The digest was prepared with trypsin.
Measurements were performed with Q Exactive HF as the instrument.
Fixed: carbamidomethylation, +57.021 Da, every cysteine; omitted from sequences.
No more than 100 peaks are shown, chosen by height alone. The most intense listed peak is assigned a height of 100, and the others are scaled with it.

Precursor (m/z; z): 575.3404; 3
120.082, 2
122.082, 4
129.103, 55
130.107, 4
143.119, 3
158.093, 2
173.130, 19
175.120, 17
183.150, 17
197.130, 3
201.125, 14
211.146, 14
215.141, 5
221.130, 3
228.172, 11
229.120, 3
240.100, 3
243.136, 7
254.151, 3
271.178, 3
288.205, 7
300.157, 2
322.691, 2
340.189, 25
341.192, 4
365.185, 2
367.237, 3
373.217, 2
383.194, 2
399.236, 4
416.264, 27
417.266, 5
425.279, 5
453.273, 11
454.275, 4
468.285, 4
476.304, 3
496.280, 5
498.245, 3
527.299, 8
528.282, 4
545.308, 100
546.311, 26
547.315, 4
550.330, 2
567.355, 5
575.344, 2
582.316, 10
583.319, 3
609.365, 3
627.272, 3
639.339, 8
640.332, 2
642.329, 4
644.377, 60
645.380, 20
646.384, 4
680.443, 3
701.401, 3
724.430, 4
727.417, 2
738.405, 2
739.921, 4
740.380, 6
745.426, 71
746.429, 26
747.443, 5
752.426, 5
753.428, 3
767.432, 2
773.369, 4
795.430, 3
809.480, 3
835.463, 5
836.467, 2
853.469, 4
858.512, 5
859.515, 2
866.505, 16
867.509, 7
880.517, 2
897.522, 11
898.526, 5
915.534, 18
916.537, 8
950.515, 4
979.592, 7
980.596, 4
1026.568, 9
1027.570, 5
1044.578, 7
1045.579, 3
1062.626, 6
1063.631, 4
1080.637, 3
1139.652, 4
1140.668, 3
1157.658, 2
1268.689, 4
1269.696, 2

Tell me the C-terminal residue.
Arginine, symbol R.

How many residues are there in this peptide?
Length: 15 residues.

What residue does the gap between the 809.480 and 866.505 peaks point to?
Observed 57.025, residue mass 57.021, matched to glycine (G).

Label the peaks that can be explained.
175.120 y1, 288.205 y2, 416.264 y3, 545.308 y4, 644.377 y5, 322.691 y5²⁺, 745.426 y6, 373.217 y6²⁺, 858.512 y7, 915.534 y8, 1044.578 y9, 1157.658 y10, 228.172 b2, 567.355 b5, 680.443 b6, 809.480 b7, 866.505 b8, 979.592 b9, 1080.637 b10, 158.093 y1-NH3, 271.178 y2-NH3, 399.236 y3-NH3, 527.299 y4-H2O, 528.282 y4-NH3, 727.417 y6-H2O, 897.522 y8-H2O, 1026.568 y9-H2O, 1139.652 y10-H2O, 1268.689 y11-H2O, 739.921 y13-H2O²⁺, 211.146 b2-NH3, 550.330 b5-NH3, 1062.626 b10-H2O, 575.344 prec³⁺, 173.130 internal-TV-CO, 197.130 internal-LT-H2O, 201.125 internal-TV, 215.141 internal-LT, 229.120 internal-VE, 243.136 internal-LE, 300.157 internal-IEG, 340.189 internal-PLE, 453.273 internal-PLEI, 468.285 internal-KPLE, 582.316 internal-PLEIE, 639.339 internal-PLEIEG, 341.192 internal-PLE iso1, 417.266 y3 iso1, 454.275 internal-PLEI iso1, 546.311 y4 iso1, 547.315 y4 iso2, 583.319 internal-PLEIE iso1, 645.380 y5 iso1, 646.384 y5 iso2, 746.429 y6 iso1, 859.515 y7 iso1, 867.509 b8 iso1, 898.526 y8-H2O iso1, 916.537 y8 iso1, 980.596 b9 iso1, 1027.570 y9-H2O iso1, 1045.579 y9 iso1, 1063.631 b10-H2O iso1, 1269.696 y11-H2O iso1

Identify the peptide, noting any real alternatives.
VKPLEIEGLTVEQLR
Reliability: highly likely
Alternative assignments: none close